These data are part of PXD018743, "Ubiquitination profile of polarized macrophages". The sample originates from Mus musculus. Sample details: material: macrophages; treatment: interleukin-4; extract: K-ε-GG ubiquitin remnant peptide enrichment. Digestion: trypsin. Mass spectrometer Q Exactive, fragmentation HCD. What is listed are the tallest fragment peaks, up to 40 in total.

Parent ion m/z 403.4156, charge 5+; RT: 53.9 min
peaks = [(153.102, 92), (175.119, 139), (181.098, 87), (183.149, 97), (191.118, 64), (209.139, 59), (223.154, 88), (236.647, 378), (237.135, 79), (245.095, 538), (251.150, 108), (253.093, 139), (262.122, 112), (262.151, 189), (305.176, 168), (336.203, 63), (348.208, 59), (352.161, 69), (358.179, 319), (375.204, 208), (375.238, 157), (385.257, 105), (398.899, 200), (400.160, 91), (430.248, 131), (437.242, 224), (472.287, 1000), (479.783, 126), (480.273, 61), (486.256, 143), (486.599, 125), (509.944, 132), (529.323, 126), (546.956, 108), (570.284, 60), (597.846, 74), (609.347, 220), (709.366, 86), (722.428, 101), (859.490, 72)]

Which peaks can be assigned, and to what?
175.119: y1 | 262.151: y2 | 375.238: y3 | 472.287: y4 | 236.647: y4++ | 609.347: y5 | 305.176: y5++ | 722.428: y6 | 859.490: y7 | 430.248: y7++ | 479.783: y8++ | 597.846: y10++ | 398.899: y10+++ | 437.242: y11+++ | 509.944: y13+++ | 245.095: b2 | 358.179: b3 | 181.098: b2-CH4SO | 209.139: int HV-CO | 223.154: int HL-CO | 237.135: int HV | 251.150: int HL | 253.093: int DH | 336.203: int HVV | 352.161: int DHV | 400.160: int FDH

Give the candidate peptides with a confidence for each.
{"PM[Oxidation]IQAFDHVVHLHPLSR": "high, 95%"}

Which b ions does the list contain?
b2 and b3.

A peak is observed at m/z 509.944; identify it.
The peak at m/z 509.944 is assigned to y13+++, which represents the last 13 residues (AFDHVVHLHPLSR), charge 3+.

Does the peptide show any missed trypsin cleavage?
No missed cleavages.